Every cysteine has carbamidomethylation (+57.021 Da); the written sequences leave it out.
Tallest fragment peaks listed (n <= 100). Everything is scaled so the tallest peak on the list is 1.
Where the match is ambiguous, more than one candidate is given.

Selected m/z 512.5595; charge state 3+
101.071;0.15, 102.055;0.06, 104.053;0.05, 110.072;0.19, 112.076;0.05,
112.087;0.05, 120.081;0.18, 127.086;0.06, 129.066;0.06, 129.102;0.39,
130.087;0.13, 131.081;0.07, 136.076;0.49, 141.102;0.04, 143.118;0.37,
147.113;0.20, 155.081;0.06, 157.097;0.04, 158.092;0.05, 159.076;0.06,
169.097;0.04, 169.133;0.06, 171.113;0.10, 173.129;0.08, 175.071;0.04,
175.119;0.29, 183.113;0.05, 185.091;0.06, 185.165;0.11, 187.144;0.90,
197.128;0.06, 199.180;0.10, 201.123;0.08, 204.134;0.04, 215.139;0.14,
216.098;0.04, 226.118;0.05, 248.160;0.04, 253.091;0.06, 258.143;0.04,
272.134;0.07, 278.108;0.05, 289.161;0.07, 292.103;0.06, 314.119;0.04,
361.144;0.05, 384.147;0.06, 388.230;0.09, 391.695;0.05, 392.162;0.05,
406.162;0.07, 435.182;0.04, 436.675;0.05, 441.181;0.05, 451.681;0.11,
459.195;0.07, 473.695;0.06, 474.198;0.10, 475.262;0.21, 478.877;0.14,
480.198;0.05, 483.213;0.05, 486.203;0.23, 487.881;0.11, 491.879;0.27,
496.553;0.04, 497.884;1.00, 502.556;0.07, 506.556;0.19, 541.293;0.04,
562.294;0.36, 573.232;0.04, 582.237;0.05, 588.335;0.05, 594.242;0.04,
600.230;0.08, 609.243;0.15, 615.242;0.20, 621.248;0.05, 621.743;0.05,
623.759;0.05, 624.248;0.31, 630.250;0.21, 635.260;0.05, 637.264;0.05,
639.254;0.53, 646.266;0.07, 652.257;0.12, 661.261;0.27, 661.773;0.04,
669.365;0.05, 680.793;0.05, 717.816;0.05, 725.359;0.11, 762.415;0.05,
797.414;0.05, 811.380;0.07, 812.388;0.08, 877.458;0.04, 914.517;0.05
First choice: TLGTSEPSYSSVNR plus a calcium ion in place of two protons (+37.947 Da), site not determined
Reliability: strong, 90%
Organism: Mus musculus
Neutral mass: 1534.657 Da
What each peak is:
175.119	y1 +R
289.161	y2 +N
388.230	y3 +V
475.262	y4 +S
562.294	y5 +S
725.359	y6 +Y
812.388	y7 +S
582.237	y10++ +SE(+37.95)P
661.261	y12++ +GT
441.181	y12+++
717.816	y13++ +L
478.877	y13+++
215.139	b2 +TL
158.092	y1-NH3
272.134	y2-NH3
573.232	y10-H2O++
623.759	y11-H2O++
624.248	y11-NH3++
652.257	y12-H2O++
197.128	b2-H2O
187.144	a2
506.556	prec-H2O+++
112.087	immonium R-NH3
136.076	immonium Y

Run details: Species: Mus musculus. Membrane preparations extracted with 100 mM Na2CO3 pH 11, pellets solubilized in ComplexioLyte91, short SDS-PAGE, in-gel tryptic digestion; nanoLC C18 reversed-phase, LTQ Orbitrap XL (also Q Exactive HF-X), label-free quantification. Experimental condition: genotype: wild type; material: bladder; extract: integral membrane fraction (carbonate-extracted); time: adult. The digesting enzyme was trypsin.